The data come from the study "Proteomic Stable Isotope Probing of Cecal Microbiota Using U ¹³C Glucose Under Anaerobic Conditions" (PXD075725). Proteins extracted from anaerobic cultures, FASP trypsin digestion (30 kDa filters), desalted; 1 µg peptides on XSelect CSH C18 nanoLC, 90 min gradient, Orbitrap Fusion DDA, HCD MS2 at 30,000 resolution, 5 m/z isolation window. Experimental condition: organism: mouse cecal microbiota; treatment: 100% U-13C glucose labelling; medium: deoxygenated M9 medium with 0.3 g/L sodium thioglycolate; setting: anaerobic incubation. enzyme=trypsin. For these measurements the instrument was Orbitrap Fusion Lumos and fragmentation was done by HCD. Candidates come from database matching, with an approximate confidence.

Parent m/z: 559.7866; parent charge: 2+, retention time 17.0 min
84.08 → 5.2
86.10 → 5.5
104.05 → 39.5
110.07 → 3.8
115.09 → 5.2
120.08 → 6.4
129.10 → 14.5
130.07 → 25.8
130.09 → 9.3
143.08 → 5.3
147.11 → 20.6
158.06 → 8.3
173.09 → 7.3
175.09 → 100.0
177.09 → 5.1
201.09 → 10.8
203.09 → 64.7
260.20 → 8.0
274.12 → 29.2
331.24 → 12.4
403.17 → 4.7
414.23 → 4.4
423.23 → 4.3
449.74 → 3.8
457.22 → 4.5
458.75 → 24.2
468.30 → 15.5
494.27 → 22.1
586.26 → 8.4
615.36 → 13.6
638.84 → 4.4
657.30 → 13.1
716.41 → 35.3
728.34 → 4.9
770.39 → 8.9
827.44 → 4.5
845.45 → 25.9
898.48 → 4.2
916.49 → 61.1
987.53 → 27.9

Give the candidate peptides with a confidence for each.
#1 MAAETFHALK [0.99]

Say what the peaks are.
84.08 immonium K-NH3, 86.10 immonium L/I, 104.05 immonium M, 110.07 immonium H, 115.09 internal AA-CO, 120.08 immonium F, 129.10 y1-H2O, 130.09 y1-NH3, 143.08 internal AA, 147.11 y1, 173.09 internal AE-CO, 175.09 a2, 201.09 internal AE, 203.09 b2, 260.20 y2, 274.12 b3, 331.24 y3, 403.17 b4, 414.23 y7-H2O 2+, 423.23 y7 2+, 449.74 y8-H2O 2+, 457.22 internal TFHA, 458.75 y8 2+, 468.30 y4, 494.27 y9 2+, 615.36 y5, 716.41 y6, 827.44 y7-H2O, 845.45 y7, 898.48 y8-H2O, 916.49 y8, 987.53 y9

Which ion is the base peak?
m/z 175.09 is labelled a2, which refers to the first 2 residues (MA), charge 1+, minus CO.